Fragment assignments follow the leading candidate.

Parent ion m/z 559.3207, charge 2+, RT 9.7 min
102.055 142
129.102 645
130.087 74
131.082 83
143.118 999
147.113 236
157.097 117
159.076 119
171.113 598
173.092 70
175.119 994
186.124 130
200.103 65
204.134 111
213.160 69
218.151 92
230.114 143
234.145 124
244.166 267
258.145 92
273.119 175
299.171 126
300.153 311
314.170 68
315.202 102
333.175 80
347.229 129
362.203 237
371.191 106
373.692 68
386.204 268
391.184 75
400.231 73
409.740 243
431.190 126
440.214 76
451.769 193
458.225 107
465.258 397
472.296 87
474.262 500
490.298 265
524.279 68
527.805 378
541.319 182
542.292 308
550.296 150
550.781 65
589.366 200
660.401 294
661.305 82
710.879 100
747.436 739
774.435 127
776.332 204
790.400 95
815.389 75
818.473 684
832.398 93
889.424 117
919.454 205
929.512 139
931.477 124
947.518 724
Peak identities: y1 (147.11), y2 (204.13), y4 (362.20), y5 (490.30), y6 (589.37), y7 (660.40), y8 (747.44), y9 (818.47), y9++ (409.74), y10 (947.52), y10++ (474.26), b2 (171.11), b3 (300.15), b4 (371.19), b5 (458.23), y1-H2O (129.10), y1-NH3 (130.09), y2-H2O (186.12), y10-H2O (929.51), y10-H2O++ (465.26), b5-H2O (440.21), a2 (143.12), internal-AS-CO (131.08), internal-AS (159.08), internal-ASA (230.11), internal-SAV (258.15), internal-IEA (314.17), imm. E (102.06)
Match: GIEASAVKGTGK, probable, 90%
Formula: C47H84N14O17 | Theoretical neutral mass: 1116.6139 Da | Share of listed intensity explained: 60% | Cleavages seen: 9 of 11 | From protein: Dihydrolipoyllysine-residue succinyltransferase component of 2-oxoglutarate dehydrogenase complex (Celly_1821, F0RC10) | Position in protein: 131-142 | Protein's organism: Cellulophaga lytica | Measured neutral mass: 1116.627 Da

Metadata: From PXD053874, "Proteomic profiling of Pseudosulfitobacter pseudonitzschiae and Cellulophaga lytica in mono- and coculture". Organisms in this study: Cellulophaga lytica and Pseudosulfitobacter pseudonitzschiae. Recorded for this sample: material: cells from agar colonies; medium: RMAR agar (1.2% agar). The proteins had been digested by trypsin. Data were collected with HCD fragmentation on Orbitrap Exploris 480.